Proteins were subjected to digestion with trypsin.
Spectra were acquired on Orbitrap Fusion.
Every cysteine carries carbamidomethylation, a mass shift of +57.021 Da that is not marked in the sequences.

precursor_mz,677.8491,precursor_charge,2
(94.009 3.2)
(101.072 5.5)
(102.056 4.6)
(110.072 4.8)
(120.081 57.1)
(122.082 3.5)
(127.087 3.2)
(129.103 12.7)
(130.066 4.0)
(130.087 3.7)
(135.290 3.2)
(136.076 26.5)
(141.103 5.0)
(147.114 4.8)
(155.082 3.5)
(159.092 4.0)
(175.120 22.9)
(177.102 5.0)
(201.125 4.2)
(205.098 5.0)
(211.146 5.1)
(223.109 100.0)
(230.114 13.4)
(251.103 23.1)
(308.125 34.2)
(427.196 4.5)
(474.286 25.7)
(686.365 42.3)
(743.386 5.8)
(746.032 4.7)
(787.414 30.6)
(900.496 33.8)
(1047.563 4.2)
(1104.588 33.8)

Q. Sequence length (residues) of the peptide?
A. Its length is 11 residues.

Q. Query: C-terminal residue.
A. Arginine, R.

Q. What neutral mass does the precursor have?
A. 1353.684 Da = 2 × (m/z − 1.00728).

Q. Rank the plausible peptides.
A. SYGFLTPDLWR
Est. probability: 90%

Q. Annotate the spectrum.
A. Imm-F (120.081); Imm-Y (136.076); Imm-W (159.092); y1 (175.120); int(GF-CO) (177.102); int(GF) (205.098); a2 (223.109); b2 (251.103); b3 (308.125); y3 (474.286); y5 (686.365); y6 (787.414); y7 (900.496); y8 (1047.563); y9 (1104.588)

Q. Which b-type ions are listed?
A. b2 and b3.